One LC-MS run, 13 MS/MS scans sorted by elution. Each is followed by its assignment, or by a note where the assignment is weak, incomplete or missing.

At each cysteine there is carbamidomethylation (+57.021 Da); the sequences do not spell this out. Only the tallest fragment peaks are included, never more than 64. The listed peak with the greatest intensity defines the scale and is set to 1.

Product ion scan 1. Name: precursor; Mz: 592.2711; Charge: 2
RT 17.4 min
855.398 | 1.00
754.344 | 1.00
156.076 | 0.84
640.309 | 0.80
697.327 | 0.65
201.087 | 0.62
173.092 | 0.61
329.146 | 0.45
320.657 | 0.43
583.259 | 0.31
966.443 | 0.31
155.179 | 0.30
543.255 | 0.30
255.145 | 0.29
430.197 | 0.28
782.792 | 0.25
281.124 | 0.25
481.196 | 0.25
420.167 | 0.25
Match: AEQTGGPGGSSVH
Confidence: 99%
Peaks accounted for: 855.398 y10; 754.344 y9; 156.076 y1; 640.309 y7; 697.327 y8; 201.087 b2; 173.092 a2; 329.146 b3; 320.657 y7^2; 583.259 precursor-H2O^2; 966.443 y11-NH3; 543.255 y6; 255.145 y2; 430.197 b4

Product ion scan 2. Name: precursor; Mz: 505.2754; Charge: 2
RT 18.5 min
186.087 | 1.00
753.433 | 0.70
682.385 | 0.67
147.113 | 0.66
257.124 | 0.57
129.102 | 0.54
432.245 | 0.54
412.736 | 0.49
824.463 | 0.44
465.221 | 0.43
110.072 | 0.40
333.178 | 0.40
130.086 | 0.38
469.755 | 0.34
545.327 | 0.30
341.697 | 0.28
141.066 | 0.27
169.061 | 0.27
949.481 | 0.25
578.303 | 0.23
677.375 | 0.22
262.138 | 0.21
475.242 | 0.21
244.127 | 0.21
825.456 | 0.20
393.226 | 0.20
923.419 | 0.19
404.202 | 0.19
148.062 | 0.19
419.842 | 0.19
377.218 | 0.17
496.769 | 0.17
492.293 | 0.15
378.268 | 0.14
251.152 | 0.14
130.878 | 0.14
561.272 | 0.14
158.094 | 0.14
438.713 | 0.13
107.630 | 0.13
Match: ANAAHIVADK
Confidence: 99%
Peaks accounted for: 186.087 b2; 753.433 y7; 682.385 y6; 147.113 y1; 257.124 b3; 129.102 y1-H2O; 432.245 y4; 412.736 y8^2; 824.463 y8; 465.221 b5; 110.072 imm. H; 333.178 y3; 130.086 y1-NH3; 469.755 y9^2; 545.327 y5; 341.697 y6^2; 169.061 b2-NH3; 578.303 b6; 677.375 b7; 262.138 y2; 244.127 y2-H2O; 393.226 int(AAHI); 377.218 y7^2; 496.769 precursor-NH3^2; 251.152 int(HI); 561.272 b6-NH3; 158.094 a2

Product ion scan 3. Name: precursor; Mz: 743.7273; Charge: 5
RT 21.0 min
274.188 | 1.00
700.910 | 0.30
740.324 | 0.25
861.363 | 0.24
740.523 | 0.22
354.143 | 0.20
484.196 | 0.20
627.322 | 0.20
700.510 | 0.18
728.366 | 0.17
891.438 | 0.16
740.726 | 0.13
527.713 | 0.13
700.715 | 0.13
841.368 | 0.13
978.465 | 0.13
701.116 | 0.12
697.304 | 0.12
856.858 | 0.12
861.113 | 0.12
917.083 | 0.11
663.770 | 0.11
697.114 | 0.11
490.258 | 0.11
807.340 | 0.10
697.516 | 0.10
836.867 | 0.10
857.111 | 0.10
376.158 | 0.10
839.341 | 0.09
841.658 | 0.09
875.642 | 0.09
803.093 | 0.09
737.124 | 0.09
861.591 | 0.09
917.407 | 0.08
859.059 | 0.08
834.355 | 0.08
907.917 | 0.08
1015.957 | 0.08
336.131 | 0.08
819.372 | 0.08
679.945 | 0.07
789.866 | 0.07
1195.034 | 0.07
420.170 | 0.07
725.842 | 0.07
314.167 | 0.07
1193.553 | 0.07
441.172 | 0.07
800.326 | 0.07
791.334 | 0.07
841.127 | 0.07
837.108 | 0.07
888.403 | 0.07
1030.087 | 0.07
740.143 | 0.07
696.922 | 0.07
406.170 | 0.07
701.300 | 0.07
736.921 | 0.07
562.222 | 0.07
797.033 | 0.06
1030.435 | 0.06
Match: SEHSSSSHQSSGQSGQSSQHVQEQNTSYTHTDVR
Confidence: 99%
Peaks accounted for: 274.188 y2; 700.910 y32^5+2i; 740.324 precursor-NH3^5; 740.523 precursor-NH3^5+i; 354.143 b3; 484.196 b9^2; 627.322 y5; 700.510 y32^5; 728.366 y6; 891.438 y7; 740.726 precursor-NH3^5+2i; 527.713 b10^2; 700.715 y32^5+i; 841.368 b24^3; 978.465 y8; 701.116 y32^5+3i; 663.770 b13^2; 490.258 y4; 839.341 b8; 907.917 y15^2; 336.131 b3-H2O; 679.945 b20^3; 789.866 y13^2; 1195.034 y21^2; 420.170 b8^2; 725.842 y12^2; 314.167 y5^2; 1193.553 y10; 441.172 b4; 1030.087 b29^3; 562.222 b11-H2O^2; 797.033 y21^3

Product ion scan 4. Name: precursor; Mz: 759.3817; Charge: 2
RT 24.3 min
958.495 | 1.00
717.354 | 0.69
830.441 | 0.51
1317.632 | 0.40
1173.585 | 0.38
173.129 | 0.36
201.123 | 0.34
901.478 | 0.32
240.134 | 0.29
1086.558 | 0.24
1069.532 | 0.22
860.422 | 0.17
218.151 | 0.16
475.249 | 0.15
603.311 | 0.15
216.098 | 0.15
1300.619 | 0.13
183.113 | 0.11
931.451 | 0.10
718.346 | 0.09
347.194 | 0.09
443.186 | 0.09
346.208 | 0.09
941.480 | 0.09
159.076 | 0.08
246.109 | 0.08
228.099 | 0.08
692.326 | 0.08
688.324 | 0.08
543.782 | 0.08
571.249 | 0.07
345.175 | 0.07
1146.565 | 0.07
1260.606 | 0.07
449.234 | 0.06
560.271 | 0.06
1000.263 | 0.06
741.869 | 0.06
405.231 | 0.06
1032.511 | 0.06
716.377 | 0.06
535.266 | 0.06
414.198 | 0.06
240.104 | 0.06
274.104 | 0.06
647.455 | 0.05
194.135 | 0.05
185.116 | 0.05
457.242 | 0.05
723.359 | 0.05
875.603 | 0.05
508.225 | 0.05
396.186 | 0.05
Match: VTGSSQGAINQQQ(+0.98)AK
Confidence: 50%
Could also be: VTGSSQGAINQQ(+0.98)QAK (45%)
Too few site-determining ions to place the modification firmly.
Peaks accounted for under the best match: 958.495 y9; 717.354 y6; 830.441 y7; 1317.632 y13; 1173.585 y11; 173.129 a2; 201.123 b2; 901.478 y8; 240.134 b3-H2O; 1086.558 y10; 1069.532 y10-NH3; 218.151 y2; 475.249 y4; 603.311 y5; 216.098 int(SQ); 1300.619 b13; 183.113 b2-H2O; 347.194 y3; 941.480 y9-NH3; 159.076 int(TG); 246.109 int(TGS); 228.099 int(TGS-H2O); 688.324 b8; 543.782 y10^2; 345.175 b4; 1260.606 y12; 560.271 b6; 535.266 y10-NH3^2; 414.198 b5-H2O; 457.242 y4-H2O

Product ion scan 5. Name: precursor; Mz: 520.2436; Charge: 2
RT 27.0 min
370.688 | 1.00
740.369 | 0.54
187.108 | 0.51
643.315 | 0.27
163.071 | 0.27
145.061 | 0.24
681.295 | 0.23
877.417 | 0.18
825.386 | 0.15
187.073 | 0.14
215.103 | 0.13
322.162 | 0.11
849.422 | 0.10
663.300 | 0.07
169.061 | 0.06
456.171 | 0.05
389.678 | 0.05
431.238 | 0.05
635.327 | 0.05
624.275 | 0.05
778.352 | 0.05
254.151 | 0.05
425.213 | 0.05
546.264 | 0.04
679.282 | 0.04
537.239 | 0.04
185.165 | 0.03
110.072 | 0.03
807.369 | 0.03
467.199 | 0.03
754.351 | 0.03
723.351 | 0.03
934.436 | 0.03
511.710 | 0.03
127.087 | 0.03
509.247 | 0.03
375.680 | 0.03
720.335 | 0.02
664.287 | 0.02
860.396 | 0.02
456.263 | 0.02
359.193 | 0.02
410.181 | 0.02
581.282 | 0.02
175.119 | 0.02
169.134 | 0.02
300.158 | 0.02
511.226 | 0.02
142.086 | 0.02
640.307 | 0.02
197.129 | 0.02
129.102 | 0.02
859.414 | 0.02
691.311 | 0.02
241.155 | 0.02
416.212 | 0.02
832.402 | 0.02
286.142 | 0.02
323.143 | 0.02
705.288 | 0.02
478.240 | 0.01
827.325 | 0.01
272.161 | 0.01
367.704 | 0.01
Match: DVANHSGPVGS
Confidence: 99%
Peaks accounted for: 187.108 a2; 163.071 y2; 145.061 y2-H2O; 681.295 b7; 877.417 b9; 825.386 y9; 215.103 b2; 849.422 a9; 389.678 b8^2; 624.275 b6; 778.352 b8; 254.151 int(GPV); 537.239 b5; 110.072 imm. H; 807.369 y9-H2O; 754.351 y8; 934.436 b10; 509.247 a5; 860.396 b9-NH3; 359.193 y4; 410.181 int(ANHS); 640.307 y7; 859.414 b9-H2O; 416.212 y5; 286.142 b3

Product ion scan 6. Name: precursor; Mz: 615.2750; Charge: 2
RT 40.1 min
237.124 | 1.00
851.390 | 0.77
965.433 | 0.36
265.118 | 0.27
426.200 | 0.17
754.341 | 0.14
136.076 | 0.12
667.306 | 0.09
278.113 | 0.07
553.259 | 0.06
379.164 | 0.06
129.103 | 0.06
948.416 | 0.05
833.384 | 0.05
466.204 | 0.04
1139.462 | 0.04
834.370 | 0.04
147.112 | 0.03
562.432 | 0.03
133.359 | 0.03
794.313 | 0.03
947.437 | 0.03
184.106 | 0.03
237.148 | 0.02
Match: TYNPSNSTW(+31.99)K
Confidence: 85%
Could also be: something else (15%)
Peaks accounted for: 237.124 a2; 851.390 y7; 965.433 y8; 265.118 b2; 426.200 y7^2; 754.341 y6; 136.076 imm. Y; 667.306 y5; 278.113 int(YN); 553.259 y4; 379.164 b3; 129.103 y1-H2O; 948.416 y8-NH3; 833.384 y7-H2O; 834.370 y7-NH3; 147.112 y1; 947.437 y8-H2O

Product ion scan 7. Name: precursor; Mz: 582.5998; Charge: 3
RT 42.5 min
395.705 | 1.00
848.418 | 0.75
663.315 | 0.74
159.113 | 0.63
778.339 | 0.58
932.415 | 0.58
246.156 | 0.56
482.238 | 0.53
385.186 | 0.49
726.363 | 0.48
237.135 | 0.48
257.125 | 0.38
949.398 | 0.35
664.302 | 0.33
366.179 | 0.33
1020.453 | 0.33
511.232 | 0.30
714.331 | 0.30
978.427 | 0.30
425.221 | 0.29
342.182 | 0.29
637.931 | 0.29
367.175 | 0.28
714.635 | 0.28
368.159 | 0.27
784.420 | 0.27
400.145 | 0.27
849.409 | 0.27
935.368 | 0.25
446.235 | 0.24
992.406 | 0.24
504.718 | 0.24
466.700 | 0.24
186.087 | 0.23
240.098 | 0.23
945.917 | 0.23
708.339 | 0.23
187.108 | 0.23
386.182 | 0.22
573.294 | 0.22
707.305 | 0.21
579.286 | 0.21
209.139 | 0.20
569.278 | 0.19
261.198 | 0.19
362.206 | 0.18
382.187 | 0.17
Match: QQQPPFAGNN(+0.98)GPM(+15.99)SQK
Confidence: 95%
Peaks accounted for: 663.315 y6; 778.339 y7; 482.238 b4; 385.186 b3; 726.363 b6; 257.125 b2; 949.398 y9; 1020.453 y10; 342.182 int(PPF); 367.175 b3-H2O; 368.159 b3-NH3; 466.700 y9-NH3^2; 240.098 b2-NH3; 708.339 b6-H2O; 579.286 b5; 362.206 y3

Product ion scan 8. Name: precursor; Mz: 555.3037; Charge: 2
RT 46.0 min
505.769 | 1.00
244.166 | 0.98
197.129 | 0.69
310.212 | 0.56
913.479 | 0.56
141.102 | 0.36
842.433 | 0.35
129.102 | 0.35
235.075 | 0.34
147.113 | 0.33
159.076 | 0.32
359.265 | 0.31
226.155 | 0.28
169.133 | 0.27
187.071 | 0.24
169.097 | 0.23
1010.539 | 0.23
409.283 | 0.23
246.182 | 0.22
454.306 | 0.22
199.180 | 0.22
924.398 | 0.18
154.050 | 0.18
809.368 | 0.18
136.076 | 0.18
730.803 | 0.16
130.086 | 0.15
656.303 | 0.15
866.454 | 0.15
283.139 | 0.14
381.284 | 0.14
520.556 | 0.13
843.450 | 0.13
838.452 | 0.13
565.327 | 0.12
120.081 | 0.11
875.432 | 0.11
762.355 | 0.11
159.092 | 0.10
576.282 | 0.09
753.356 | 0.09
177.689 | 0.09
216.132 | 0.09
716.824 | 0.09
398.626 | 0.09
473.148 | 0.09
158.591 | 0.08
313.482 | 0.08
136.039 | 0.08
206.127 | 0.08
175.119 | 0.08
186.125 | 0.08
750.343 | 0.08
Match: VPAN(-17.03)YQPLPK
Confidence: 40%
Could also be: VPANYQ(-17.03)PLPK (35%); something else (25%)
Too few site-determining ions to place the modification firmly.
Peaks accounted for under the best match: 505.769 y9^2; 244.166 y2; 197.129 b2; 913.479 y8; 141.102 int(PA-CO); 842.433 y7; 129.102 y1-H2O; 147.113 y1; 226.155 y2-H2O; 169.133 a2; 169.097 int(PA); 1010.539 y9; 454.306 y4; 136.076 imm. Y; 130.086 y1-NH3; 656.303 b6; 866.454 b8; 838.452 a8; 565.327 y5-NH3; 753.356 b7

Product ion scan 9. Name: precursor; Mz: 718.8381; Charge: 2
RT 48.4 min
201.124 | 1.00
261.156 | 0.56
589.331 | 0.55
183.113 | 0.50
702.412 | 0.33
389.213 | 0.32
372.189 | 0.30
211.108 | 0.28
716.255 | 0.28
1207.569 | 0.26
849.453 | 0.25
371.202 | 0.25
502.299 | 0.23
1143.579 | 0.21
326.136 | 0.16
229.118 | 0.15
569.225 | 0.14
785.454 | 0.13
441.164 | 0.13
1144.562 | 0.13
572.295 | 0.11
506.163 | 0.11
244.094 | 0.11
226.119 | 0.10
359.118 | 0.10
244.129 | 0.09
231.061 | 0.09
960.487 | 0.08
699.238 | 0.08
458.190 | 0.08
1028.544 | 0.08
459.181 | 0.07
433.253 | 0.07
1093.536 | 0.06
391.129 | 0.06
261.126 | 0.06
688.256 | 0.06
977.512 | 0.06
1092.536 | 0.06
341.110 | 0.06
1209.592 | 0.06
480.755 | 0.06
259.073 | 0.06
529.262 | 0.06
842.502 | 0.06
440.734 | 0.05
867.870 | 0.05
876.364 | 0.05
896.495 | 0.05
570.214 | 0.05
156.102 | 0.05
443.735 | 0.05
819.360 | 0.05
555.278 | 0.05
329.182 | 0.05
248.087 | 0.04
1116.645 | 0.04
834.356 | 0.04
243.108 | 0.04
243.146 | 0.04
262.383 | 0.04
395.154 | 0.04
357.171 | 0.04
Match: EVDDQM(+15.99)LSIQNK at M+1
Confidence: 90%
Peaks accounted for: 201.124 a2; 261.156 y2; 589.331 y5; 702.412 y6; 389.213 y3; 372.189 y3-NH3; 211.108 b2-H2O; 716.255 b6-H2O; 1207.569 y10; 849.453 y7; 371.202 y3-H2O; 502.299 y4; 326.136 b3-H2O; 229.118 b2; 569.225 b5-H2O; 785.454 y7-CH4SO; 441.164 b4-H2O; 572.295 y5-NH3; 244.094 int(DQ); 359.118 int(DDQ); 244.129 y2-NH3; 231.061 int(DD); 960.487 y8-NH3; 458.190 int(VDDQ); 1028.544 y9-CH4SO; 459.181 b4; 1093.536 y9+i; 391.129 int(DQM(+15.99)); 261.126 int(M(+15.99)L); 977.512 y8; 1092.536 y9; 570.214 b5-NH3; 329.182 int(SIQ); 243.108 int(QN); 243.146 y2-H2O

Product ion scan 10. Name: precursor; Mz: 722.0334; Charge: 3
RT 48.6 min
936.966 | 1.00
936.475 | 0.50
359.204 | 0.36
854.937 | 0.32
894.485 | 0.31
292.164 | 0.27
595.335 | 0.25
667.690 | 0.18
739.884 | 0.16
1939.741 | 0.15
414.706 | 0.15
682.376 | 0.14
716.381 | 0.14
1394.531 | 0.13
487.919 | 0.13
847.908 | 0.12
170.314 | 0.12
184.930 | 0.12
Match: YKYTEDGGNLKAEVHVPSR at M+1
Confidence: 90%
Peaks accounted for: 936.475 y17^2; 359.204 y3; 854.937 y16^2; 894.485 y8; 292.164 b2; 595.335 y5; 739.884 y14^2; 682.376 y13^2

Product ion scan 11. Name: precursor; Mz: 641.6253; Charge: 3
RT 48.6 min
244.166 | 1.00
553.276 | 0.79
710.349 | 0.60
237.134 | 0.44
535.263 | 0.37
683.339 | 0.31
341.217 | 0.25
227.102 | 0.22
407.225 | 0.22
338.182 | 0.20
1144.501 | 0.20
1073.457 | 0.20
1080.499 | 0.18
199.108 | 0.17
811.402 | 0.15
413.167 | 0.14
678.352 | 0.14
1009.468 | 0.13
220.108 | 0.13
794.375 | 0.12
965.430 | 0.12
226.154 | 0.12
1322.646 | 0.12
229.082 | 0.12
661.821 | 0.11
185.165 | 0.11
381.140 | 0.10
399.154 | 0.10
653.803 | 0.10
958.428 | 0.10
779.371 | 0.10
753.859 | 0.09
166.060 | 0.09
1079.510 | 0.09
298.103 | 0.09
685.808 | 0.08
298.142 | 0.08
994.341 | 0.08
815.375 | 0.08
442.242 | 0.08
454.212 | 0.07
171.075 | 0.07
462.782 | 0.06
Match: VHTSQPEADM(+15.99)QFEYPK
Confidence: 99%
Peaks accounted for: 244.166 y2; 553.276 b5; 237.134 b2; 535.263 b5-H2O; 683.339 y5; 227.102 int(PE); 407.225 y3; 338.182 b3; 1144.501 y9; 1073.457 y8; 1080.499 y9-CH4SO; 199.108 int(PE-CO); 811.402 y6; 413.167 int(PEAD); 1009.468 y8-CH4SO; 794.375 y6-NH3; 965.430 b9; 226.154 y2-H2O; 653.803 y11-CH4SO^2; 958.428 y7; 779.371 b7; 685.808 y11^2; 298.142 int(PEA)

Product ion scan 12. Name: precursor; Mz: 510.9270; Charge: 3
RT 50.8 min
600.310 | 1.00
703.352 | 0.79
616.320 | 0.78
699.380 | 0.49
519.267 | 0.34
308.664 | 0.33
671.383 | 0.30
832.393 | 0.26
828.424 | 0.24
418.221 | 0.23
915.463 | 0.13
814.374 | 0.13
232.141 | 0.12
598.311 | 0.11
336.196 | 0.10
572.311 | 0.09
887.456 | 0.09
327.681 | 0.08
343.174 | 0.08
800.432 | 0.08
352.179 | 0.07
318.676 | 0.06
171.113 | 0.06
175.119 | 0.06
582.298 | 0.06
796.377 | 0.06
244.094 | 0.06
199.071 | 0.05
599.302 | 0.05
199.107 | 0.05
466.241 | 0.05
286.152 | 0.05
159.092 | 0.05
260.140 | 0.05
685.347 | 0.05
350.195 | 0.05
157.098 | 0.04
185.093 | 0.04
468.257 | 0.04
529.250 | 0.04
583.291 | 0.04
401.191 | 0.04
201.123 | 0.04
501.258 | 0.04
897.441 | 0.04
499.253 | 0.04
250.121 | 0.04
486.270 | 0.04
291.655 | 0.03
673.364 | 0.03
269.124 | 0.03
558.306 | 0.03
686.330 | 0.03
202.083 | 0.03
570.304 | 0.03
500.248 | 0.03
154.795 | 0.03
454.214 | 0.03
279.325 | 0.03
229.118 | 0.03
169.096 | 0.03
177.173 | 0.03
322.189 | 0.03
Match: ERISNVESPTWGR
Confidence: 99%
Peaks accounted for: 600.310 b5; 703.352 y6; 616.320 y5; 699.380 b6; 519.267 y4; 308.664 y5^2; 671.383 a6; 832.393 y7; 828.424 b7; 418.221 y3; 915.463 b8; 814.374 y7-H2O; 232.141 y2; 598.311 y5-H2O; 887.456 a8; 343.174 y6-H2O^2; 800.432 a7; 352.179 y6^2; 171.113 int(PT-CO); 175.119 y1; 582.298 b5-H2O; 599.302 y5-NH3; 199.107 int(PT); 466.241 y8^2; 286.152 b2; 159.092 imm. W; 260.140 y4^2; 685.347 y6-H2O; 350.195 b6^2; 157.098 int(SP-CO); 185.093 int(SP); 468.257 b4-H2O; 583.291 b5-NH3; 401.191 y3-NH3; 201.123 int(IS); 501.258 y4-H2O; 897.441 b8-H2O; 486.270 b4; 291.655 b5-H2O^2; 269.124 b2-NH3; 686.330 y6-NH3; 202.083 int(SN); 229.118 int(VE)

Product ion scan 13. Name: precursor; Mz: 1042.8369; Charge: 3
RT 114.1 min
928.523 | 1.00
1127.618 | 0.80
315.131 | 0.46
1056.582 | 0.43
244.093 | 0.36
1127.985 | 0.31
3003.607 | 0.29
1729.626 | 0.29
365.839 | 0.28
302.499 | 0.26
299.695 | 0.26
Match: QDAFPGLTNYNTSGFQQEAQGGGLLNEIR at M+1
Confidence: 60%
Could also be: something else (40%)
Peaks accounted for: 928.523 y9; 1127.618 y11; 315.131 b3; 1056.582 y10; 244.093 b2

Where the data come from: The study's record names Ramazzottius varieornatus and Hypsibius exemplaris. Two tardigrade species with different desiccation tolerance were compared by proteomics of their isolated storage cells, aiming to identify protein differences that could explain the tolerance disparity. Storage cells were isolated from starved adult animals of each species. Sample conditions: material: storage cells; treatment: starved 48 h. Proteolytic enzyme: trypsin. Instrument and fragmentation method: Orbitrap Exploris 480, HCD.